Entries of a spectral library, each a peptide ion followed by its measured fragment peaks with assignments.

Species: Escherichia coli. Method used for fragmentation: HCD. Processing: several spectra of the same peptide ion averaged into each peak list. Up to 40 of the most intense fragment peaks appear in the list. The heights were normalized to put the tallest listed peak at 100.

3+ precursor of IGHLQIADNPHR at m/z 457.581
110.0715	100	imm. H
120.0809	12	?
129.1022	74	?
130.0864	18	?
136.0756	25	?
143.1178	55	a2
147.1126	26	?
171.1128	18	b2
175.1188	70	y1
185.1648	12	?
186.1237	10	?
195.0880	27	internal GH
205.1188	63	y3^2
218.1498	17	?
223.1188	19	?
228.1340	15	?
235.1192	15	internal PH
244.1657	15	?
251.1498	12	internal HL
308.1712	51	b3
312.1774	29	y2
317.7051	18	?
341.1920	10	?
395.2043	10	?
400.8788	10	y10^3
409.2319	91	y3
421.2569	15	b4
436.2304	19	internal GHLQ
482.2478	18	?
523.2727	51	y4
549.3139	70	b5
621.2690	11	y5-17
638.2996	55	y5
662.3990	24	b6
687.3782	34	?
692.3151	11	y6-17
702.3783	33	?
709.3379	42	y6
822.4201	16	y7
848.4614	13	b8
Match confidence: 99%

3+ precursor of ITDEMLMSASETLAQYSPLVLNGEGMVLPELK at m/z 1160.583
245.0764	4	internal DE
260.1965	21	y2
292.1288	4	internal QY
298.1761	6	internal SPL
346.1244	7	internal TDE
376.1170	5	internal DEM
459.2081	7	b4
477.1640	7	internal TDEM
486.2920	100	y4
514.2496	4	?
590.2467	19	b5
599.3760	27	y5
684.3042	7	?
685.3172	6	b6-18
698.4459	7	y6
702.3200	4	?
703.3317	15	b6
721.2901	7	?
730.3078	6	?
804.9542	6	y15^2
834.3730	10	b7
843.3909	5	?
886.5086	14	y8
992.4467	5	b9
1015.5410	5	y9
1072.5690	19	y10
1186.6130	22	y11
1291.5609	7	b12-18
1299.6960	23	y12
1398.7631	8	y13
1608.9012	23	y15
1695.9286	10	y16
Match confidence: 99%

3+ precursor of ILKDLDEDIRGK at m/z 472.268
101.0713	9	?
102.0553	30	imm. E
110.0716	24	?
120.0809	11	?
124.0394	12	?
129.1023	100	y1-18
130.0864	25	y1-17
136.0757	45	?
141.0658	41	?
143.1179	10	?
147.1128	37	y1
159.0765	52	?
159.0917	23	?
173.0917	15	?
175.1190	22	?
185.1649	40	?
187.0713	23	?
193.0971	31	?
199.1805	24	a2
201.1233	23	?
204.1343	12	y2
213.1597	19	?
218.1498	11	?
226.1187	9	?
237.1633	12	y4^2
254.1608	16	?
316.1656	8	?
333.1922	38	?
530.7672	11	y9^2
535.2516	9	?
585.8179	8	?
594.8150	29	y10^2
614.8198	46	?
651.3574	15	y11^2
717.3905	10	y6
724.3483	19	?
832.4159	11	y7
896.4476	48	?
945.4971	8	y8
1060.5260	18	y9
Match confidence: 99%

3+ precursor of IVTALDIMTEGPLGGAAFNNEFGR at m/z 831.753
173.0920	8	internal TA
175.1190	10	y1
183.1492	16	?
185.1649	37	a2
199.1805	13	?
213.1598	26	b2
232.1405	13	y2
263.1408	40	?
314.2072	10	b3
334.1778	23	?
352.1885	51	?
367.2342	11	b4-18
374.1708	12	?
379.2083	17	y3
385.2452	13	b4
401.2031	16	internal TALD
498.3306	7	b5
508.2515	8	y4
514.2920	8	?
595.3479	9	b6-18
599.3055	7	?
609.2935	8	?
613.3583	23	b6
622.2943	16	y5
675.3344	10	y13^2
726.4468	14	b7
736.3375	39	y6
778.9094	19	?
883.4058	61	y7
954.4426	55	y8
1025.4799	19	y9
1082.5002	46	y10
1139.5236	84	y11
1144.5940	9	b11
1220.6359	10	?
1252.6073	12	y12
1311.8094	100	?
1349.6615	16	y13
1406.6823	17	y14
1556.8116	18	?
Match confidence: 99%